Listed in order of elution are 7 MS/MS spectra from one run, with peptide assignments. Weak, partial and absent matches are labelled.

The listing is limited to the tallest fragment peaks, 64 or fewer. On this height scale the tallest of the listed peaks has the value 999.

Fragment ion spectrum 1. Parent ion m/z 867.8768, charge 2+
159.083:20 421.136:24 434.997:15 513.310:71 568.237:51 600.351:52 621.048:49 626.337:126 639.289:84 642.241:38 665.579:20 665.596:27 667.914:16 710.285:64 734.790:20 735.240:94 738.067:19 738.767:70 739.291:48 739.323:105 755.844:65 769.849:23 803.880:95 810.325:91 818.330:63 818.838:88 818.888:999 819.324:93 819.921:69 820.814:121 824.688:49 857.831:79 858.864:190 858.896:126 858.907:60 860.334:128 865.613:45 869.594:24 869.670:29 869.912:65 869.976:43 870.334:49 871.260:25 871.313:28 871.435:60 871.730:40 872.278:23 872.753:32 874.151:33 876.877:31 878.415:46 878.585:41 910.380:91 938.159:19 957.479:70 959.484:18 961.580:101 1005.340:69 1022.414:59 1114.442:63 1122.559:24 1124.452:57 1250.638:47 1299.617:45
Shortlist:
1. KEESHS[+79.9663]NDQSPQIR - 55%
2. KEES[+79.9663]HSNDQSPQIR - 35%
Assignments for the first candidate:
513.31 y4
600.35 y5 +S
957.48 y8 +NDQ
1124.45 y9 +S[+79.9663]
818.89 parent-98^2+
858.86 parent-18^2+

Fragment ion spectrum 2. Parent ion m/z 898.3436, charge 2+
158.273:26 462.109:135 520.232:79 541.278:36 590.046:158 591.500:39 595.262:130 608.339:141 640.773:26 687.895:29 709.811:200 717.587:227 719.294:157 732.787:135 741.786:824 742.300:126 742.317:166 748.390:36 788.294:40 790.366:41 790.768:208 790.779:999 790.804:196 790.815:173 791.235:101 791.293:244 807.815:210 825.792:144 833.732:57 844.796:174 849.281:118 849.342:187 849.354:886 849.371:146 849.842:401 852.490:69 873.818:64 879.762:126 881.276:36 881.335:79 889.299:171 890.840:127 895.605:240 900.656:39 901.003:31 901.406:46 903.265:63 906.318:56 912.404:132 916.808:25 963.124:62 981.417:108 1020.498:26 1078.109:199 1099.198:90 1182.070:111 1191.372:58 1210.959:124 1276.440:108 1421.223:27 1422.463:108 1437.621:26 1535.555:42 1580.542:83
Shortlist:
1. SKPPPTY[+79.9663]ES[+79.9663]EEEDK - 55%
2. SKPPPT[+79.9663]Y[+79.9663]ESEEEDK - 5%
Assignments for the first candidate:
520.23 y4
1580.54 y12
790.78 y12^2+
608.34 b6
1276.44 b10
741.79 y12-98^2+
849.35 parent-98^2+

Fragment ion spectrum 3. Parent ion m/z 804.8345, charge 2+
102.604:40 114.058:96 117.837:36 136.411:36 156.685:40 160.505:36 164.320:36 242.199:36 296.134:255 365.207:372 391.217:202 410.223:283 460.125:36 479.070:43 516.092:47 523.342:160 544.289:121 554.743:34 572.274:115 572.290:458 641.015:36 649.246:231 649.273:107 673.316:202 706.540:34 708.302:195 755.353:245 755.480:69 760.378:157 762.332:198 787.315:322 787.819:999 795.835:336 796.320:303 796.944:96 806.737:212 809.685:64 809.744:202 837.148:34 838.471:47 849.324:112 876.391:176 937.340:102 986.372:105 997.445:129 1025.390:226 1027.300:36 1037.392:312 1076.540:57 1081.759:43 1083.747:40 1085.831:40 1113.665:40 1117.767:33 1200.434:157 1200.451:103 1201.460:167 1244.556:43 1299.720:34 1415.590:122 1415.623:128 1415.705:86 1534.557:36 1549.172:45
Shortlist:
1. GHTLYTSDY[+79.9663]TNEK - 65%
2. GHTLY[+79.9663]TSDYTNEK - 15%
Assignments for the first candidate:
1037.39 y8
1200.45 y9 +Y
296.13 b3 +GHT
572.29 b5 +LY
1201.46 b10-18
544.29 a5
795.84 parent-18^2+
796.32 parent-17^2+

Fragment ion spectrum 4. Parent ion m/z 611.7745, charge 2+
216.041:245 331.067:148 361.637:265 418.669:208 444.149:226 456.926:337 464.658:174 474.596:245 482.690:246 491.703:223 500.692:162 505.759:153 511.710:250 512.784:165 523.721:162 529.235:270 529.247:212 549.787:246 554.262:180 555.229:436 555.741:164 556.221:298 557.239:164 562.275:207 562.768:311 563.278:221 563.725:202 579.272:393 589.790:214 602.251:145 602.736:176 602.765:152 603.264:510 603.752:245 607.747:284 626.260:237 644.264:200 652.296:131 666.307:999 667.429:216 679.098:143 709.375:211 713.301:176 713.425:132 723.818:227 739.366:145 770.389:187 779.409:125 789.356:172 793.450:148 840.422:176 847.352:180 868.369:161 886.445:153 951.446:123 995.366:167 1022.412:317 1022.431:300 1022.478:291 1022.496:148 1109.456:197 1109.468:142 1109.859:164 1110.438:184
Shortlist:
1. LSY[+79.9663]LSSSETR - 98%
Modified residues: phosphorylation on Y3; Elemental formula: C48H80N13O22P; Precursor error: +5.4 ppm; Backbone bonds with an ion: 5 of 9
Assignments:
579.27 y5
666.31 y6 +S
1022.41 y8 +Y[+79.9663]L
511.71 y8^2+
1109.46 y9 +S
555.23 y9^2+
444.15 b3 +LSY[+79.9663]
557.24 b4 +L
644.26 b5 +S
626.26 b5-18
713.30 b6-18
602.77 parent-18^2+
603.26 parent-17^2+
216.04 imm. Y(ph)

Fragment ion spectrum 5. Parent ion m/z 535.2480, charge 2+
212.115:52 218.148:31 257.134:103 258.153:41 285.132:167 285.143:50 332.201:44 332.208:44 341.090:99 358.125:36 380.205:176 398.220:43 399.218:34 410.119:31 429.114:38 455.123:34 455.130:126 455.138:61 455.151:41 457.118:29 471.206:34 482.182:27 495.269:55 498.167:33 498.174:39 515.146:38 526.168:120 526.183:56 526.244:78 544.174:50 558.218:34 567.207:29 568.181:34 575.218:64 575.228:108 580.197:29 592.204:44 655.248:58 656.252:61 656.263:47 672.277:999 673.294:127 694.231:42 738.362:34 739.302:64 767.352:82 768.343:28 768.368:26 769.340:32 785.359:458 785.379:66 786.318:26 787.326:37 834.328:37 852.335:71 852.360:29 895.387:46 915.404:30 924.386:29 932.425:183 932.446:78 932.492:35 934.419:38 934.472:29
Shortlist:
1. HFIPY[+79.9663]NAK - 99%
Modified residues: phosphorylation on Y5; Elemental formula: C48H69N12O14P; Precursor error: +1.9 ppm; Backbone bonds with an ion: 5 of 7
Assignments:
218.15 y2 +AK
575.22 y4 +Y[+79.9663]N
672.28 y5 +P
785.36 y6 +I
932.43 y7 +F
285.13 b2 +HF
398.22 b3 +I
495.27 b4 +P
852.34 b6 +Y[+79.9663]N
655.25 y5-17
768.34 y6-17
915.40 y7-17
380.21 b3-18
834.33 b6-18
526.24 parent-18^2+
341.09 internal-PY[+79.9663]
429.11 internal-Y[+79.9663]NA
455.13 internal-PY[+79.9663]N
526.17 internal-PY[+79.9663]NA

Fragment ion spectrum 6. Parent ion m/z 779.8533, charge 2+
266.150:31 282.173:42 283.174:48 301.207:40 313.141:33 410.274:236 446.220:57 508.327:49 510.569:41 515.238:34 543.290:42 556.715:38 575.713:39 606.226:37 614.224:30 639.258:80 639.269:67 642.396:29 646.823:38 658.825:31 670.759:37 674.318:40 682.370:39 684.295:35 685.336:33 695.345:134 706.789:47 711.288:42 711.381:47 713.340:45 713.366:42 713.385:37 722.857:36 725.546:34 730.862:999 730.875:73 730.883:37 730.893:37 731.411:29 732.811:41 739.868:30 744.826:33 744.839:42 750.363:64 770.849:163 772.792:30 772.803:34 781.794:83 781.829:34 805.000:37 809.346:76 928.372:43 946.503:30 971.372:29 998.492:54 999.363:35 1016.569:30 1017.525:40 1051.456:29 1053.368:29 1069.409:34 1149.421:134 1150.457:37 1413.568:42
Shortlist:
1. APLKPY[+79.9663]PVS[+79.9663]PSDK - 98%
Modified residues: phosphorylation on Y6 and phosphorylation on S9; Elemental formula: C65H105N15O25P2; Precursor error: +2.5 ppm; Backbone bonds with an ion: 5 of 12
Assignments:
446.22 y4
809.35 y7 +PVS[+79.9663]
1149.42 y9 +PY[+79.9663]
639.27 y10^2+ +K
410.27 b4
750.36 b6 +PY[+79.9663]
706.79 b12^2+
515.24 y5-98
711.38 y7-98
1051.46 y9-98
646.82 y11-98^2+
695.35 y12-98^2+
730.86 parent-98^2+
770.85 parent-18^2+

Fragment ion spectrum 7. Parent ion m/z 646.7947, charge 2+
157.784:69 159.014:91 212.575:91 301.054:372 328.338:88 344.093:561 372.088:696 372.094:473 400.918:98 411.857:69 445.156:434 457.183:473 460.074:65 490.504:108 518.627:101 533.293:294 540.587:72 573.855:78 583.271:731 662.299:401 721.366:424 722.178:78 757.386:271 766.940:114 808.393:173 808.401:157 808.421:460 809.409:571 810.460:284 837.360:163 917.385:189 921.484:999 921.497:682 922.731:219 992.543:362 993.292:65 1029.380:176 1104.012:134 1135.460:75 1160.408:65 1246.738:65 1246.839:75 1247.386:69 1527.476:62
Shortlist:
1. Y[+79.9663]GAISTSSLGEK - 90%
Modified residues: phosphorylation on Y1; Elemental formula: C52H86N13O23P; Precursor error: +4.0 ppm; Backbone bonds with an ion: 5 of 11
Assignments:
533.29 y5
721.37 y7 +TS
808.40 y8 +S
921.48 y9 +I
992.54 y10 +A
301.05 b2 +Y[+79.9663]G
372.09 b3 +A

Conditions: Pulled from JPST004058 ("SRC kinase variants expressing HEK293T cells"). The sample was sourced from Homo sapiens. HEK293T cells expressing GFP-fused SRC kinase domain variants were compared with GFP-only control cells. Phosphopeptides were enriched and analysed by phosphoproteomics to study the effects of the variants. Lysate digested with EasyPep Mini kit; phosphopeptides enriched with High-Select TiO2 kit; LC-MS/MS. Sample details: strain: HEK293T; material: cell lysate; extract: TiO2 phosphopeptide enrichment. Protein cleavage by trypsin.